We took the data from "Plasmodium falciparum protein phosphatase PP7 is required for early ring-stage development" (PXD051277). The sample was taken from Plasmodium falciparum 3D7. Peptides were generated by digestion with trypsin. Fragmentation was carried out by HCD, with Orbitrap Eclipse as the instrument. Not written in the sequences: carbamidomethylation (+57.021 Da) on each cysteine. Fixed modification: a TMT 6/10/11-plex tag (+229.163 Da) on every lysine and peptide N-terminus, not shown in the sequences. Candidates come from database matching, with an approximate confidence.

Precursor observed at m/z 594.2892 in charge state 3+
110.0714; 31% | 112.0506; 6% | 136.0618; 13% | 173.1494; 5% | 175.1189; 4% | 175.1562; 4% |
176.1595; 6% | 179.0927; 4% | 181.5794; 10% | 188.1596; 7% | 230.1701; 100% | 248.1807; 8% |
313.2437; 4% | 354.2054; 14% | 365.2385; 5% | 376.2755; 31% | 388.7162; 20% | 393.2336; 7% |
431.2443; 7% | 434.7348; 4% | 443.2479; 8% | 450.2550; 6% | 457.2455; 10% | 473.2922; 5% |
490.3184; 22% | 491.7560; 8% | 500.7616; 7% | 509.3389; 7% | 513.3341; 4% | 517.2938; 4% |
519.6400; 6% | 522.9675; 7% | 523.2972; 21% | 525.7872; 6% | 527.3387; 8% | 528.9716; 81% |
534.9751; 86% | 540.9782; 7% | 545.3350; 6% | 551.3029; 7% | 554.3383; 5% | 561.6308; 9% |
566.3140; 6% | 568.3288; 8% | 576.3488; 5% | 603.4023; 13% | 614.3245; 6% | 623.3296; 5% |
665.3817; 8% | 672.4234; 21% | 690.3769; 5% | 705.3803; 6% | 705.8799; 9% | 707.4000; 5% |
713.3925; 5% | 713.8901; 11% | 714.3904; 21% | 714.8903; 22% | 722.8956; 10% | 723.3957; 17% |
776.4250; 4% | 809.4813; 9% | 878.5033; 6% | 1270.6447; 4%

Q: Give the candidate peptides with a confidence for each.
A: YGTRS[+79.9663]HS[+79.9663]INK
How sure: 0.99

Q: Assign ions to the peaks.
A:
230.1701: intact tag
376.2755: y_1
110.0714: Imm-H
490.3184: y_2
672.4234: y_4-H3PO4
388.7162: b_5-H3PO4^2
354.2054: b_4^2
603.4023: y_3
457.2455: b_6-H3PO4^2
561.6308: prec-H3PO4^3
809.4813: y_5-H3PO4
393.2336: b_1
551.3029: b_3
450.2550: b_2
365.2385: a_1
690.3769: b_4-NH3
707.4000: b_4
473.2922: y_2-NH3
776.4250: b_5-H3PO4

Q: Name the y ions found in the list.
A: y1, y2 and y3.

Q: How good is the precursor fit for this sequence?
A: Since the calculated m/z is 594.2898, the error works out to -1.0 ppm.

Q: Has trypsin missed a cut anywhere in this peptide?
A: Total missed: 1 (after R4).